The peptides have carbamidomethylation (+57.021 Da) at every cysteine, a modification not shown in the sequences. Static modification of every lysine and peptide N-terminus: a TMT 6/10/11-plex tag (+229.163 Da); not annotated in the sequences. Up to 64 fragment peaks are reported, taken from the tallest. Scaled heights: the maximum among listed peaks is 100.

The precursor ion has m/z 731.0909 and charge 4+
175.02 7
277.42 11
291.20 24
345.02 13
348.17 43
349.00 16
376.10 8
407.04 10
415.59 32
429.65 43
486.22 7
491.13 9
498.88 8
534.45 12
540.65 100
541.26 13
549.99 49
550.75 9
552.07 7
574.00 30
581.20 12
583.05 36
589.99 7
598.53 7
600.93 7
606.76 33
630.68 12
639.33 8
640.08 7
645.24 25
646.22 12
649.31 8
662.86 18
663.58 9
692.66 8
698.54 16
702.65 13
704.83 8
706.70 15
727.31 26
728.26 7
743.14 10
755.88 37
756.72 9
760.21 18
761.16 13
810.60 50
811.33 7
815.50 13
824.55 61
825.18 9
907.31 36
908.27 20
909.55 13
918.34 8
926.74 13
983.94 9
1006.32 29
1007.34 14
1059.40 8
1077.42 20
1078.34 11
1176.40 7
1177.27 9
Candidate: DVHNYLSHEEGHVAVFDAT[Phospho]NTTR
Match confidence: 55%
Runners-up: DVHNYLSHEEGHVAVFDATNTT[Phospho]R (prob. 25%); DVHNYLSHEEGHVAVFDATNT[Phospho]TR (prob. 15%)
Matched peaks (best match): y1 = 175.02, b3²⁺ = 291.20, b1 = 345.02, b4²⁺ = 348.17, b5²⁺ or y7²⁺ = 429.65, b6²⁺ = 486.22, y4 = 491.13, b12³⁺ = 549.99, b3 = 581.20, b13³⁺ = 583.05, b8²⁺ = 598.53, b14³⁺ = 606.76, b9²⁺ = 662.86, b10²⁺ or b17³⁺ = 727.31, y6 or y19³⁺ = 743.14, b11²⁺ = 755.88, y7-H3PO4 = 760.21, b19³⁺ = 811.33, b12²⁺ = 824.55, y8-H3PO4 = 907.31, y8-H3PO4 M+1 = 908.27, b14²⁺ = 909.55, y10-H3PO4 = 1077.42, y10-H3PO4 M+1 = 1078.34, y11-H3PO4 = 1176.40

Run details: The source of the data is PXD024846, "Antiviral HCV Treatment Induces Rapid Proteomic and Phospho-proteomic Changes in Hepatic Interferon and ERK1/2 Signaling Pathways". The sample derives from Homo sapiens. Sample conditions: material: liver biopsy; clinical group: chronic hepatitis C virus infection; treatment: before and after direct-acting antiviral therapy mixed in TMT plex. MS/MS acquired on Orbitrap Fusion. Fragment masses are of low resolution, good to about 0.5 m/z.